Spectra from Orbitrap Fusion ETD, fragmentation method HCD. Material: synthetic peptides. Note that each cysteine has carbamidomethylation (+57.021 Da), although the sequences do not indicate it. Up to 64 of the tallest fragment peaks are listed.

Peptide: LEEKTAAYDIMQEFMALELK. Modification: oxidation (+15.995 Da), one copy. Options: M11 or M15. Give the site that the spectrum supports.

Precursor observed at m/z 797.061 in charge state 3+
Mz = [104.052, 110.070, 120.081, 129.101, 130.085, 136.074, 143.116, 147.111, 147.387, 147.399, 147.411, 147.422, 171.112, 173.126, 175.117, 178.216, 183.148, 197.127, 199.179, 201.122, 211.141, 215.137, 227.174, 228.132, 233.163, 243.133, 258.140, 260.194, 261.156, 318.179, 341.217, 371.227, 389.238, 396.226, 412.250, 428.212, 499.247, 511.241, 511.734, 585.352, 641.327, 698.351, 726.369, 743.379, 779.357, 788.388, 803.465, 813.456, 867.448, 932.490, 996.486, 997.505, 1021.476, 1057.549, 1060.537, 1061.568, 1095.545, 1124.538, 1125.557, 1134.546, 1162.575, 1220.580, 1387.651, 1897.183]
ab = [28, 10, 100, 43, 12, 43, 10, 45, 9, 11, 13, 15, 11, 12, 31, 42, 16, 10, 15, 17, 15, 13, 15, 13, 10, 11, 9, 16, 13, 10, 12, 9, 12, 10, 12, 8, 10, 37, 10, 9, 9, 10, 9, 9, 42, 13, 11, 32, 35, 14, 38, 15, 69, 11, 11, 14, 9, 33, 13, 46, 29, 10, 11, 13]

The location is M15: LEEKTAAYDIMQEFM[+15.9949]ALELK. Agreement with y7 at 867.448, y8 at 996.486 and y9 at 1124.538 is found for M15 but not for M11.

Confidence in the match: near certain, 99%
Annotated peaks: 147.111 is y1, 260.194 is y2, 389.238 is y3, 867.448 is y7, 996.486 is y8, 1124.538 is y9, 243.133 is b2, 743.379 is b7, 1021.476 is b9, 511.241 is b9 2+, 1134.546 is b10, 129.101 is y1-H2O, 130.085 is y1-NH3, 371.227 is y3-H2O, 803.465 is y7-CH4SO, 932.490 is y8-CH4SO, 726.369 is b7-NH3, 215.137 is a2, 258.140 is int. EK, 104.052 is immonium M, 120.081 is immonium F, 136.074 is immonium Y, 511.734 is b9 2+ M+1, 997.505 is y8 M+1, 1125.557 is y9 M+1